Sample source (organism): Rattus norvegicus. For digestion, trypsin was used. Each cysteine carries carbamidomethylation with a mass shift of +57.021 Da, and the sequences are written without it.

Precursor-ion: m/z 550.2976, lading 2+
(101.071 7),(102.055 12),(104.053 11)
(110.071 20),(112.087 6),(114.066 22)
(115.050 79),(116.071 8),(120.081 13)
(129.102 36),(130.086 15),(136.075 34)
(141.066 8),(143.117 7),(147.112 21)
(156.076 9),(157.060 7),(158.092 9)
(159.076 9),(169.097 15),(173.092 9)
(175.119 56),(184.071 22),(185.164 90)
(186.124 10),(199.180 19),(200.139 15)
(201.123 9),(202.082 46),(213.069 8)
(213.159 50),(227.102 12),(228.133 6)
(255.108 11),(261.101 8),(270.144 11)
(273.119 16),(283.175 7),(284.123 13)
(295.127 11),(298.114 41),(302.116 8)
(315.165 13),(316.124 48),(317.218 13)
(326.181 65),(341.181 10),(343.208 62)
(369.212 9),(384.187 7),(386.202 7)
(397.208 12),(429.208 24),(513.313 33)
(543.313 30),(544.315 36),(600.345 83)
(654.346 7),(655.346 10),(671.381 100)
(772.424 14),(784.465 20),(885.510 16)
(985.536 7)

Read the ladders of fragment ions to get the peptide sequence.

At charge 2+, a precursor m/z of 550.2976 gives a neutral mass of 1098.581 Da.

y ladder, starting at 19.018 for water plus a proton, read from the C-terminus:
y1 175.119: +156.101 = R
y3 343.208: +168.089 = a gap that fits A + P (order open)
y5 513.313: +170.105 = a gap that fits A + V, or G + L/I (order open)
y6 600.345: +87.032 = S
y7 671.381: +71.036 = A
y8 784.465: +113.084 = L/I
y10 985.536: +201.071 = a gap that fits N + S (order open)
Subtracting the last y ion from MH+: 114.05 = maybe N, or G + G

Series: b; read from: N-terminus; start: a proton (1.007):
b? 115.050: +114.043 = maybe N, or G + G
b? 202.082: +87.032 = S
b? 316.124: +114.042 = N
b? 429.208: +113.084 = L/I

Reading, N- to C-terminus: (114.043 Da)SNLAS(170.105 Da)(168.089 Da)R (unresolved stretches are given as masses). L = Leu or Ile.

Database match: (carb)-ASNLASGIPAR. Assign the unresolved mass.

114.043 = (carb)-A (calculated 114.043)
170.105 = GI (calculated 170.106)
168.089 = PA (calculated 168.090)
Peptide mass: 1098.578 Da (calculated).

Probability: 0.90
Identified fragments: 112.087 imm(R-NH3), 115.050 b1+, 141.066 int(AS-H2O), 158.092 y1-NH3+, 159.076 int(AS), 169.097 int(PA), 175.119 y1+, 184.071 b2-H2O+, 200.139 int(NL-CO), 202.082 b2+, 228.133 int(NL), 298.114 b3-H2O+, 315.165 int(SNL), 316.124 b3+, 326.181 y3-NH3+, 343.208 y3+, 386.202 int(SNLA), 429.208 b4+, 513.313 y5+, 600.345 y6+, 671.381 y7+, 784.465 y8+, 985.536 y10+